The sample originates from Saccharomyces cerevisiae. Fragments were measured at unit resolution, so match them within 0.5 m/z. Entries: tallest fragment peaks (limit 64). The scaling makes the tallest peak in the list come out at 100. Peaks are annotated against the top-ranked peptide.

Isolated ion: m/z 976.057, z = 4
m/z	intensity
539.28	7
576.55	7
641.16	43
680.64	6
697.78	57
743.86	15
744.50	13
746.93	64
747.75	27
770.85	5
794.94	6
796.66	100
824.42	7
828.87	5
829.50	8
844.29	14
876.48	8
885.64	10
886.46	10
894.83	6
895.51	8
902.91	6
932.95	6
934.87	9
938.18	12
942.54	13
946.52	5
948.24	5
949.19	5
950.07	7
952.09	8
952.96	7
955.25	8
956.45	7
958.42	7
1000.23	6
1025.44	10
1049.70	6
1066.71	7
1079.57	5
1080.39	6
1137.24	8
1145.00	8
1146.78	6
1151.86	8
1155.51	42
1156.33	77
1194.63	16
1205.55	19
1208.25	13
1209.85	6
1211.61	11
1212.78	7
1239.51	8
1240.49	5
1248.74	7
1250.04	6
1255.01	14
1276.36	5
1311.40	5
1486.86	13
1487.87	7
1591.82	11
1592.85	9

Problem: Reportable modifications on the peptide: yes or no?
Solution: Yes: a TMT 6/10/11-plex tag on the N-terminus, carbamidomethylation on C1, a TMT 6/10/11-plex tag on K2 and a TMT 6/10/11-plex tag on K22.

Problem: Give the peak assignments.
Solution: 876.48: y8, 1486.86: y12, 743.86: y12^2, 885.64: y15^2, 1000.23: y17^2, 1049.70: y18^2, 1155.51: y20^2, 1205.55: y21^2, 1255.01: y22^2, 1311.40: y23^2, 576.55: b6^2, 641.16: b7^2, 697.78: b8^2, 746.93: b9^2, 1591.82: b10, 796.66: b10^2, 952.09: b13^2, 1066.71: b15^2, 1208.25: b18^2, 1276.36: b20-H2O^2, 1151.86: b17^2 or b6, 1487.87: y12 M+1, 1592.85: b10 M+1

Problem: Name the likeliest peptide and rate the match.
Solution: {"(+229.16)-C(+57.02)K(+229.16)FTGVEIVVPDVTQLGLPGVK(+229.16)PSSTLDTR": 0.99}

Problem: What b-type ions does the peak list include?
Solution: b6, b7, b8, b9, b10, b13, b15 and b18.

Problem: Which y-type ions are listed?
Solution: y8, y12, y15, y17, y18, y20, y21, y22 and y23.